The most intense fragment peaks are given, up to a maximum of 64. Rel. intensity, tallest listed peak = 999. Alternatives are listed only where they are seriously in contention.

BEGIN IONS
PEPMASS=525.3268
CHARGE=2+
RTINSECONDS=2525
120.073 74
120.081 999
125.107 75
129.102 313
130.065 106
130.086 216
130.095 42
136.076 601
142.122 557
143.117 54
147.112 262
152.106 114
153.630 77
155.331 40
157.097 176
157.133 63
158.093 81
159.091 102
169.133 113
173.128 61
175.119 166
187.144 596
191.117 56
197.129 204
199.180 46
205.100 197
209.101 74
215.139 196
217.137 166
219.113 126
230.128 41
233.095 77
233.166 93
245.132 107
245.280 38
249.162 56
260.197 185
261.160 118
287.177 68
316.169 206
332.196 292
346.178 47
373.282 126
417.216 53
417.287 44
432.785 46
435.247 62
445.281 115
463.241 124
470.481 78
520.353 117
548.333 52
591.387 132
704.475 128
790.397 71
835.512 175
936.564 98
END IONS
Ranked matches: {"LTMLAFIIK": 0.50, "LTMLAFLIK": 0.50}
Leucine and isoleucine cannot be told apart here.
Peak annotations under the best match: 120.081 (immonium F) | 129.102 (y1-H2O) | 130.086 (y1-NH3) | 147.112 (y1) | 187.144 (a2) | 191.117 (int. AF-CO) | 197.129 (b2-H2O) | 205.100 (int. TM-CO) | 215.139 (b2) | 217.137 (int. ML-CO) | 219.113 (int. AF) | 233.095 (int. TM) | 233.166 (int. FI-CO) | 245.132 (int. ML) | 260.197 (y2) | 261.160 (int. FI) | 316.169 (int. MLA) | 332.196 (int. LAF) | 346.178 (b3) | 373.282 (y3) | 417.216 (int. TMLA) | 445.281 (int. LAFI) | 463.241 (int. MLAF) | 520.353 (y4) | 591.387 (y5) | 704.475 (y6) | 835.512 (y7) | 936.564 (y8)

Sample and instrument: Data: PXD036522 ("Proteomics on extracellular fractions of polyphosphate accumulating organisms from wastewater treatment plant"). Experimental condition: organism: polyphosphate accumulating organism enrichment (Ca. Accumulibacter, Dechloromonas); material: extracellular polymeric substances of enrichment biomass; treatment: 13C-acetate labelling; medium: mineral medium with acetate and yeast extract; setting: anaerobic-aerobic sequencing batch reactor, end of aerobic phase; extract: alkaline EPS extraction (0.1 M NaOH, 80 °C). The proteins had been digested by trypsin. Fragmentation was carried out by HCD, with Q Exactive as the instrument.